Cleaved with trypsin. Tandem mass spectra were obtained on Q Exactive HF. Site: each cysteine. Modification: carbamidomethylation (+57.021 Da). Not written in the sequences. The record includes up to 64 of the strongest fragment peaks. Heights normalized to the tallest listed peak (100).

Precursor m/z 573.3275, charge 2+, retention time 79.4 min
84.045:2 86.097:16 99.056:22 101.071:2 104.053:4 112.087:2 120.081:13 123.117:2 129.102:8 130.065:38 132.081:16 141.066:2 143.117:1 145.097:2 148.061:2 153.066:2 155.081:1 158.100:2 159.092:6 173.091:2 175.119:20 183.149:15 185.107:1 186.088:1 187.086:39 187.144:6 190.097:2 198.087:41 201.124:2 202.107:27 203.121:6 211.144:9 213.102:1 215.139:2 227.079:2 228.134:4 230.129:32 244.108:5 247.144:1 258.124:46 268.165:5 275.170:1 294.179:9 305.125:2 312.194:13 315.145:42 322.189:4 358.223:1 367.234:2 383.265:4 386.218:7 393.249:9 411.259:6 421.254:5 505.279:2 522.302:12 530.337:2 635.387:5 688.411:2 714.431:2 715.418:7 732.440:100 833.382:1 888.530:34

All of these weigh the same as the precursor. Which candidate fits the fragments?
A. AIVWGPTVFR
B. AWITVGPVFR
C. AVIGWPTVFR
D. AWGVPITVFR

D. How many b and y ions match? 4 for A, 5 for B, 4 for C and 9 for D.

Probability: 99%
Peak assignments:
L/I immonium	86.097
R-NH3 immonium	112.087
F immonium	120.081
W immonium	159.092
y1	175.119
int(PI-CO)	183.149
int(IT-CO)	187.144
int(TV)	201.124
int(PI)	211.144
int(IT)	215.139
a2	230.129
int(WG)	244.108
int(VF)	247.144
b2	258.124
int(PIT-H2O)	294.179
int(PIT)	312.194
b3	315.145
y2	322.189
int(GVPI)	367.234
int(VPIT)	411.259
y3	421.254
y4-NH3	505.279
y4	522.302
y5	635.387
y6-H2O	714.431
y6-NH3	715.418
y6	732.440
y8	888.530